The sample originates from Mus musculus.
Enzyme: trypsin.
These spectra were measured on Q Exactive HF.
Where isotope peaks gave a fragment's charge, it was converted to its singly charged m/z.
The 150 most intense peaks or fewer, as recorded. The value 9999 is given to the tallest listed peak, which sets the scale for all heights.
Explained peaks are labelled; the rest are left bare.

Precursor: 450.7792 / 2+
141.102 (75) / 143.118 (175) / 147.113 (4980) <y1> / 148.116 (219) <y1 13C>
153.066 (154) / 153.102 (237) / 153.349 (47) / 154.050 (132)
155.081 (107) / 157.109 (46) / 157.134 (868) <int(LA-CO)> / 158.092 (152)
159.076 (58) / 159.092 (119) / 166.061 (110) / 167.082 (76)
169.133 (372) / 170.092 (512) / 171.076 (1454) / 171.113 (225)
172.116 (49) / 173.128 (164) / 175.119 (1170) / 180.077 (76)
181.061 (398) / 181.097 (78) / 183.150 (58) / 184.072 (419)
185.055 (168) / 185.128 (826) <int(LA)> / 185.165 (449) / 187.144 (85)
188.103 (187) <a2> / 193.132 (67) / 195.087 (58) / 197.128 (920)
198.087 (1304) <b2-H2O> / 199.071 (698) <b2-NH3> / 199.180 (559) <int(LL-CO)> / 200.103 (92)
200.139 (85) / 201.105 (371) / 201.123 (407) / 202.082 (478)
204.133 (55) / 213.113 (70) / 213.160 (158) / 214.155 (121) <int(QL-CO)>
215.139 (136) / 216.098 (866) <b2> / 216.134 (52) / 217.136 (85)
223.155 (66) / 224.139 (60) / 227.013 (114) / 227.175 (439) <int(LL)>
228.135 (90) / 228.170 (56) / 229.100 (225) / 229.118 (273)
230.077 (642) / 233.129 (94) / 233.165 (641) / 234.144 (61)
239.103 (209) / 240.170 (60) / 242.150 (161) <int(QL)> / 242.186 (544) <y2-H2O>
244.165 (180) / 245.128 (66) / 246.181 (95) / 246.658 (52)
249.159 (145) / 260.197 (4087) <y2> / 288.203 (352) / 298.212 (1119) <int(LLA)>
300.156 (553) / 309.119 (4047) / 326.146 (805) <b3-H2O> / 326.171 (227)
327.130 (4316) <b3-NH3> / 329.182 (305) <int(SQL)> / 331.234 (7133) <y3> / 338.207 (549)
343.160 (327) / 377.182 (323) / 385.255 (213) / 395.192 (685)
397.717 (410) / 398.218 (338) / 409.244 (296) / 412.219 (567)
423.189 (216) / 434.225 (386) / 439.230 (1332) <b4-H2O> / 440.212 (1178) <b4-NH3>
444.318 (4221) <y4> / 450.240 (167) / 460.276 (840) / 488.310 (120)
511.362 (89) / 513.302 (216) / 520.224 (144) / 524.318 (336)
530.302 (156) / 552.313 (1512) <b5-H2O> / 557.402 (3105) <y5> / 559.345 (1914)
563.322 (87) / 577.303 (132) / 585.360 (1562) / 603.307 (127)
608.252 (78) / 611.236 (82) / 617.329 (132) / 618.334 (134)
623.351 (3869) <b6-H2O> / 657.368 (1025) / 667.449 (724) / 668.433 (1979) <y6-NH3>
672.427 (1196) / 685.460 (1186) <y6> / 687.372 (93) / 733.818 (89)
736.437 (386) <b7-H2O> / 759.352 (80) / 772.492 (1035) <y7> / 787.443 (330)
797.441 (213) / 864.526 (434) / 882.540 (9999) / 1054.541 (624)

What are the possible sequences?
QSQLLALK
Confidence: confident, 99%